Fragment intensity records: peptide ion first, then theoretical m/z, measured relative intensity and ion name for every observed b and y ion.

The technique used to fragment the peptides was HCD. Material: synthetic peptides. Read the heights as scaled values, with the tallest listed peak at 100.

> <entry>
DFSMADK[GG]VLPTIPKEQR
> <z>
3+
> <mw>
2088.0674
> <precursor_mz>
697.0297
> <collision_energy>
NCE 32
| Mass | int | annotation |
| :-: | :-: | :-: |
| 175.119 | 5 | y(1) |
| 263.103 | 21 | b(2) |
| 303.178 | 15 | y(2) |
| 329.188 | 23 | y(5) 2+ |
| 350.135 | 21 | b(3) |
| 385.730 | 2 | y(6) 2+ |
| 432.220 | 6 | y(3) |
| 436.253 | 1 | y(7) 2+ |
| 481.175 | 2 | b(4) |
| 484.780 | 23 | y(8) 2+ |
| 541.322 | 8 | y(9) 2+ |
| 552.212 | 4 | b(5) |
| 590.856 | 2 | y(10) 2+ |
| 657.368 | 100 | y(5) |
| 667.239 | 2 | b(6) |
| 711.925 | 5 | y(11) 2+ |
| 769.438 | 6 | y(12) 2+ |
| 770.452 | 10 | y(6) |
| 804.957 | 12 | y(13) 2+ |
| 870.477 | 4 | y(14) 2+ |
| 871.500 | 13 | y(7) |
| 909.377 | 6 | b(7) |
| 913.993 | 10 | y(15) 2+ |
| 968.552 | 99 | y(8) |
| 987.527 | 2 | y(16) 2+ |
| 1008.445 | 8 | b(8) |
| 1081.636 | 26 | y(9) |
| 1121.530 | 5 | b(9) |
| 1180.705 | 8 | y(10) |
| 1319.630 | 2 | b(11) |

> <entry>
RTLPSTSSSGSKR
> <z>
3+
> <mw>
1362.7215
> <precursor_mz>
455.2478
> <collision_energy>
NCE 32
| Mass | int | annotation |
| :-: | :-: | :-: |
| 175.119 | 27 | y(1) |
| 224.137 | 8 | y(4) 2+ |
| 234.650 | 6 | b(4) 2+ |
| 267.653 | 19 | y(5) 2+ |
| 278.166 | 2 | b(5) 2+ |
| 303.214 | 2 | y(2) |
| 311.169 | 22 | y(6) 2+ |
| 354.685 | 16 | y(7) 2+ |
| 371.240 | 100 | b(3) |
| 390.246 | 8 | y(3) |
| 405.209 | 5 | y(8) 2+ |
| 447.267 | 43 | y(4) |
| 497.252 | 6 | y(10) 2+ |
| 534.299 | 74 | y(5) |
| 555.325 | 49 | b(5) |
| 604.318 | 4 | y(12) 2+ |
| 621.331 | 74 | y(6) |
| 656.373 | 23 | b(6) |
| 708.363 | 64 | y(7) |
| 743.405 | 11 | b(7) |
| 809.411 | 13 | y(8) |
| 830.437 | 2 | b(8) |
| 896.443 | 8 | y(9) |

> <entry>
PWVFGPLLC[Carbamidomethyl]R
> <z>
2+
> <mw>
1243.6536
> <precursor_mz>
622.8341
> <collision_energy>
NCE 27
| Mass | int | annotation |
| :-: | :-: | :-: |
| 175.119 | 2 | y(1) |
| 284.139 | 90 | b(2) |
| 335.150 | 3 | y(2) |
| 383.208 | 45 | b(3) |
| 448.234 | 2 | y(3) |
| 530.276 | 9 | b(4) |
| 574.308 | 4 | y(9) 2+ |
| 587.298 | 5 | b(5) |
| 658.370 | 24 | y(5) |
| 715.392 | 51 | y(6) |
| 862.460 | 100 | y(7) |
| 910.519 | 2 | b(8) |
| 961.529 | 91 | y(8) |
| 1147.608 | 14 | y(9) |

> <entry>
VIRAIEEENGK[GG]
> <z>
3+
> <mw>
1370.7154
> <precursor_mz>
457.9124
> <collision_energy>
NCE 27
| Mass | int | annotation |
| :-: | :-: | :-: |
| 213.160 | 12 | b(2) |
| 216.614 | 9 | y(3) 2+ |
| 220.653 | 3 | b(4) 2+ |
| 261.156 | 61 | y(1) |
| 277.195 | 5 | b(5) 2+ |
| 318.177 | 89 | y(2) |
| 341.716 | 14 | b(6) 2+ |
| 369.261 | 9 | b(3) |
| 406.237 | 15 | b(7) 2+ |
| 432.220 | 31 | y(3) |
| 440.298 | 24 | b(4) |
| 470.759 | 5 | b(8) 2+ |
| 502.238 | 8 | y(8) 2+ |
| 553.382 | 81 | b(5) |
| 556.291 | 8 | b(10) 2+ |
| 561.263 | 8 | y(4) |
| 636.831 | 8 | y(10) 2+ |
| 682.425 | 100 | b(6) |
| 690.305 | 8 | y(5) |
| 811.467 | 96 | b(7) |
| 819.348 | 8 | y(6) |
| 940.510 | 53 | b(8) |
| 1003.469 | 6 | y(8) |

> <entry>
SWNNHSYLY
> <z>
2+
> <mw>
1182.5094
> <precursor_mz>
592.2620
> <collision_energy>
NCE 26
| Mass | int | annotation |
| :-: | :-: | :-: |
| 182.081 | 100 | y(1) |
| 274.119 | 19 | b(2) |
| 295.165 | 36 | y(2) |
| 445.183 | 6 | b(7) 2+ |
| 501.725 | 10 | b(8) 2+ |
| 639.263 | 10 | b(5) |
| 726.295 | 12 | b(6) |
| 796.362 | 5 | y(6) |
| 889.359 | 63 | b(7) |
| 910.405 | 28 | y(7) |
| 1002.443 | 90 | b(8) |